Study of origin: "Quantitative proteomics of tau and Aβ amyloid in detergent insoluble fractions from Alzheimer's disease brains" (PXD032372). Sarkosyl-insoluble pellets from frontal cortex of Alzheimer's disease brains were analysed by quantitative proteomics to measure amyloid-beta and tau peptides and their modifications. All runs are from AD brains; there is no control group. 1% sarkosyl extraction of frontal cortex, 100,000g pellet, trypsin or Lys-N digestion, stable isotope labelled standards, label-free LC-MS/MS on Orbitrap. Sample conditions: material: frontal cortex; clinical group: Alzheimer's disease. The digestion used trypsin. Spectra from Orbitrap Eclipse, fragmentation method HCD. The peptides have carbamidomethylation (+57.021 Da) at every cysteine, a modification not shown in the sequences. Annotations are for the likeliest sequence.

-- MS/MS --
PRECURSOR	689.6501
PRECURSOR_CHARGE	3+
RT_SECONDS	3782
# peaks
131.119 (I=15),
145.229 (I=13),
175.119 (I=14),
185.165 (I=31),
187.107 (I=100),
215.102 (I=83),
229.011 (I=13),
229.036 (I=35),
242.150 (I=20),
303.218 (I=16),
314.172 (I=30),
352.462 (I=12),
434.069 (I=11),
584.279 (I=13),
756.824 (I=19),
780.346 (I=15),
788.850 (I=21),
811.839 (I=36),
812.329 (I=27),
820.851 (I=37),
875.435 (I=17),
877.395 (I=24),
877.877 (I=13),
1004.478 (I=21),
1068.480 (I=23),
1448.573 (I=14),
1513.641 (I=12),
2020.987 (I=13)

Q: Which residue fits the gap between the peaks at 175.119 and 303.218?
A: It works out to 128.099, which fits lysine (K) (residue mass 128.095).

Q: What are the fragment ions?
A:
m/z 175.119: y1 +R
m/z 303.218: y2 +K
m/z 1068.480: y8
m/z 584.279: y9²⁺ +V
m/z 756.824: y12²⁺ +DDD
m/z 820.851: y13²⁺ +Q
m/z 877.395: y14²⁺ +I
m/z 215.102: b2 +DV
m/z 314.172: b3 +V
m/z 788.850: y13-CH4SO²⁺
m/z 811.839: y13-H2O²⁺
m/z 812.329: y13-NH3²⁺
m/z 187.107: a2
m/z 242.150: internal IQ

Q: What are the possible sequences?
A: DVVIQDDDVECTM[Oxidation]VEKR
Confidence: high, 99%

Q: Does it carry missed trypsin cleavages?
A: 1 found, after K16.